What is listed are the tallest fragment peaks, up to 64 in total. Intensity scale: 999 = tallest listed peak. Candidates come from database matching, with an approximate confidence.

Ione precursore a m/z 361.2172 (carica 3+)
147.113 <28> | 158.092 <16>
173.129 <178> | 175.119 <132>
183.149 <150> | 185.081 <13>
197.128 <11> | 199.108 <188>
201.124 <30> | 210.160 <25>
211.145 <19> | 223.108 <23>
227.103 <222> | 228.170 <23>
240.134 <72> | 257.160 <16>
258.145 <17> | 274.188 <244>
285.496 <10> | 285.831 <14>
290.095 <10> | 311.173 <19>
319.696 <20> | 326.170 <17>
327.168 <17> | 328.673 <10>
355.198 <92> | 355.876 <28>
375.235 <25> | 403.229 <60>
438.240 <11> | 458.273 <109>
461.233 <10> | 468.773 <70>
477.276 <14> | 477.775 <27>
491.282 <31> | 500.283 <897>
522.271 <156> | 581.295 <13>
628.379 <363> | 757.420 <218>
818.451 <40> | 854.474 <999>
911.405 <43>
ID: KVPEKPEVR
Est. probability: 99%
Modified residues: none; Error: +0.6 ppm; Bonds covered: 8 of 8; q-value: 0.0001; Protein: Spliceosome associated factor 3, U4/U6 recycling protein (Sart3, Q9JLI8); Neutral mass: 1080.630 Da; Order taken from the database: none
Peaks accounted for:
- y7, 854.474
- y4, 500.283
- y5, 628.379
- y2, 274.188
- int PE, 227.103
- y6, 757.420
- int PE-CO, 199.108
- y1, 175.119
- int PEK, 355.198
- int EK-H2O, 240.134
- y3, 403.229
- b2-H2O, 210.160
- b2, 228.170
- b2-NH3, 211.145
- int VPE, 326.170
- int EK, 258.145
- y2-NH3, 257.160
- y1-NH3, 158.092
- y8^2, 477.276
- int PEKPE, 581.295
- int VP, 197.128
- y7^3, 285.496

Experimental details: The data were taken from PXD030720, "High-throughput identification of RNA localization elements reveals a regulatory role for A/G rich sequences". This sample is of Mus musculus origin. The study identifies RNA sequence elements in mouse 3′ UTRs that direct transcripts to neurites, using a massively parallel reporter assay in neuronal cell lines. Proteins binding the identified localization elements were found by pull-down with desthiobiotinylated RNA probes from lysates of differentiated CAD or N2a cells, followed by LC-MS/MS. Conditions of this sample: material: RNA pull-down eluate from differentiated neuronal cell lysate; extract: desthiobiotinylated RNA affinity purification. Digestion was done with trypsin. Acquired on Q Exactive HF. These are deconvoluted peaks, so an ion of higher charge, the precursor included, can appear at its 1+ m/z.